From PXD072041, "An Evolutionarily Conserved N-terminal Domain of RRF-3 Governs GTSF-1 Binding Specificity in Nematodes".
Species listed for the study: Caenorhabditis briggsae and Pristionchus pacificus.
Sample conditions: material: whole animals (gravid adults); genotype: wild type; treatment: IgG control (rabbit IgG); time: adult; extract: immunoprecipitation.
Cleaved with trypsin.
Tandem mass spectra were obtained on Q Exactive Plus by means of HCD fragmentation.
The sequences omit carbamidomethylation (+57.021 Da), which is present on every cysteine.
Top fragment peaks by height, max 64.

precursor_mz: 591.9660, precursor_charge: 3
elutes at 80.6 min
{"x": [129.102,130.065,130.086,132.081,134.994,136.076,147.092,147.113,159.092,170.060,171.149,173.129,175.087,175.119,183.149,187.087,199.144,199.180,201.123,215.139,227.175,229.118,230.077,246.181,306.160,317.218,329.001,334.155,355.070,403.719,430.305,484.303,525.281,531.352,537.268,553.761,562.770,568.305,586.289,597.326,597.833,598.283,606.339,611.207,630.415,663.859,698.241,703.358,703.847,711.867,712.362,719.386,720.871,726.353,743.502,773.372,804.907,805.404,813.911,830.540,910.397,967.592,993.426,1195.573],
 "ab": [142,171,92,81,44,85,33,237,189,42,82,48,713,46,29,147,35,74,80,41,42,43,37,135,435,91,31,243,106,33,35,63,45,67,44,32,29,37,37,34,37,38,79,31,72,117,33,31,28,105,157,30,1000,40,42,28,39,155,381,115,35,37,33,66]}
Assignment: FWNDEDHSIVTLAVK - 0.99
Chemical formula: C81H120N20O25 | Precursor error: +1.6 ppm | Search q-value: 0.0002 | Species: Pristionchus pacificus | Stretches of unproven order: E5-D6
Marked peaks:
y1-H2O 129.102
y1-NH3 130.086
y1 147.113
imm W 159.092
internal SI-CO 173.129
internal SI 201.123
internal TL 215.139
internal ND 230.077
y2 246.181
a2 306.160
y3 317.218
b2 334.155
y4 430.305
y9(2+) 484.303
y5 531.352
parent-NH3(3+) 586.289
y11-H2O(2+) 597.326
y11-H2O(2+) 13C 597.833
y11(2+) 606.339
y6 630.415
y12(2+) 663.859
y13-H2O(2+) 711.867
y13-NH3(2+) 712.362
y13(2+) 720.871
y7 743.502
y14-H2O(2+) 804.907
y14-NH3(2+) 805.404
y14(2+) 813.911
y8 830.540
y9 967.592